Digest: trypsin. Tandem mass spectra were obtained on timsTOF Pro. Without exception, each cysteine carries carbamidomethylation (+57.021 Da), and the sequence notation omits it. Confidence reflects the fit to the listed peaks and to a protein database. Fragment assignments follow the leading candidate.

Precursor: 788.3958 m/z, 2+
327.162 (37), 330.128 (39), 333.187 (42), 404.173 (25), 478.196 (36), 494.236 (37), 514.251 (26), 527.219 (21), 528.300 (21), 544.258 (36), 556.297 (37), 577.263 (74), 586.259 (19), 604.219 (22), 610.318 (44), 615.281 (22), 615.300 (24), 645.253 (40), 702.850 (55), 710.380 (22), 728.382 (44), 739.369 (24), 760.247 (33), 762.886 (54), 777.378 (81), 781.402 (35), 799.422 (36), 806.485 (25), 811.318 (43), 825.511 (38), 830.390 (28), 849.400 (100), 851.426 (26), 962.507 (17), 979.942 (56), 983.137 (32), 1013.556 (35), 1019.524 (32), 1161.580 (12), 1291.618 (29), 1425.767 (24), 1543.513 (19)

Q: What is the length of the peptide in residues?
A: 15 residues.

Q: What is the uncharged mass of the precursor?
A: Using (m/z − 1.00728) × 2, the mass is 1574.777 Da.

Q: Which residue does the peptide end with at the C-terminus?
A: The residue is arginine (R).

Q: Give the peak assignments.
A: 330.128 internal EEA, 333.187 y3, 544.258 b5, 577.263 y5, 615.300 b6, 710.380 b7-H2O, 728.382 b7, 777.378 y7, 781.402 b8-H2O, 799.422 b8, 830.390 y8-H2O, 1161.580 y11

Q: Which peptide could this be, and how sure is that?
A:
#1 TALEEALASIEN(+0.98)GTR - high

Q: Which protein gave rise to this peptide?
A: Cystathionine gamma-lyase (SAMN05444388_109104, A0A1M5S338), residues 54 to 68.

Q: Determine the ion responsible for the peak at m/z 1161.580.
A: The m/z 1161.580 peak is y11, meaning the last 11 residues (EALASIENGTR), charge 1+.

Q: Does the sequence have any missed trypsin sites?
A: No, none.

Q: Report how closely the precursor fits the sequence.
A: A theoretical m/z of 788.3967 puts the error at -1.1 ppm.